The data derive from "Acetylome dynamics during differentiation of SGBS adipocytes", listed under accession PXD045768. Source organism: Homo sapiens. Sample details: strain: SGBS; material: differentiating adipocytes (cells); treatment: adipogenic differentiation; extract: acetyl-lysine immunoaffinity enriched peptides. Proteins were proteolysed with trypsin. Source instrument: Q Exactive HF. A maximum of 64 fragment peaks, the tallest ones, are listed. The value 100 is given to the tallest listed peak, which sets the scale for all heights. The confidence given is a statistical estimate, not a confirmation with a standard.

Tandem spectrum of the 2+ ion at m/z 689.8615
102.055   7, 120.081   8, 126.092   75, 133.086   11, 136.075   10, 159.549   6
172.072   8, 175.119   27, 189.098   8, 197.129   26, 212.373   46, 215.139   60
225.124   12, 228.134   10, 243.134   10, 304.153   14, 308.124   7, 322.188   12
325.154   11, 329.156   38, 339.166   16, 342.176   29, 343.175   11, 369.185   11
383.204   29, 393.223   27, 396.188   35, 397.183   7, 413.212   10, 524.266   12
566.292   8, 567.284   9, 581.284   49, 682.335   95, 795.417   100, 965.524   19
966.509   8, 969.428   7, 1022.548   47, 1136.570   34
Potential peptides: {"ELNGK(ac)LTGMAFR": "99%"}
PTMs: acetylation on K5
Monoisotopic mass: 1377.7075 Da
Backbone bonds with an ion: 10 of 11
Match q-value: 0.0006
Protein match: Glyceraldehyde-3-phosphate dehydrogenase (GAPDH, P04406)
Protein positions: 223-234
Protein's organism: Homo sapiens
Observed mass: 1377.708 Da
Ions assigned: a_1 at 102.055; imm. F at 120.081; imm. K(ac)-NH3 at 126.092; internal-NG at 172.072; y_1 at 175.119; a_2 at 215.139; b_2-H2O at 225.124; internal-LN at 228.134; b_2 at 243.134; y_2 at 322.188; b_3-H2O at 339.166; internal-NGK(ac) at 342.176; y_3 at 393.223; b_4-H2O at 396.188; y_4 at 524.266; b_5-H2O at 566.292; y_5 at 581.284; y_6 at 682.335; y_7 at 795.417; y_8 at 965.524; y_9 at 1022.548